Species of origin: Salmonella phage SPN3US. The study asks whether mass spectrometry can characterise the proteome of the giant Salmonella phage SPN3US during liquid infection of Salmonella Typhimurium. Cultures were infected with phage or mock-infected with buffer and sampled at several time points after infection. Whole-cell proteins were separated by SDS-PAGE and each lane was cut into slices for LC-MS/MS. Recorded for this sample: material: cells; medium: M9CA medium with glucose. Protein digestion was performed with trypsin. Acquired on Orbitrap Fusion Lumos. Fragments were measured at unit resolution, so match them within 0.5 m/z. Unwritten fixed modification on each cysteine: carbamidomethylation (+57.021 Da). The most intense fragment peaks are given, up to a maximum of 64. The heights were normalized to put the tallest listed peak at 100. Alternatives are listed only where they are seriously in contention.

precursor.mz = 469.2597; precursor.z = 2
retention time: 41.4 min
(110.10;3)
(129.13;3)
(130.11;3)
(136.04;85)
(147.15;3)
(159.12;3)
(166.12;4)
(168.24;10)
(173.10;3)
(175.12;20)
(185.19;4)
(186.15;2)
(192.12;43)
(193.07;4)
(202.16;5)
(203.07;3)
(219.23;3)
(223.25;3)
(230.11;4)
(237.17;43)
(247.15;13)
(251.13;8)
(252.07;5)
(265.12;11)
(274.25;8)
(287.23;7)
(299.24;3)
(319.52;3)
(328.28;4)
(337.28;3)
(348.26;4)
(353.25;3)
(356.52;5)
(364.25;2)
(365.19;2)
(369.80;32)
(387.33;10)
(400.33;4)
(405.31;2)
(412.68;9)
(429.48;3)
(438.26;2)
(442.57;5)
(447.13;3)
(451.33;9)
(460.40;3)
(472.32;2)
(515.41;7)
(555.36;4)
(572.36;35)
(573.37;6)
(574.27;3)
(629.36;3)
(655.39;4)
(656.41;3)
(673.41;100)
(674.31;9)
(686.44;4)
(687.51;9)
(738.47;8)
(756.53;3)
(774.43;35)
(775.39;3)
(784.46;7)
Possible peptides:
- YTTGQIVR (0.99)
Theoretical neutral mass: 936.5029 Da; Mass error: +2.1 ppm; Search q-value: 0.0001; Residues whose order the peaks leave open: none
Peaks accounted for: 175.12 y1; 274.25 y2; 387.33 y3; 515.41 y4; 572.36 y5; 673.41 y6; 774.43 y7; 265.12 b2; 555.36 y5-NH3; 655.39 y6-H2O; 756.53 y7-H2O; 247.15 b2-H2O; 348.26 b3-H2O; 237.17 a2; 573.37 y5 13C; 674.31 y6 13C; 775.39 y7 13C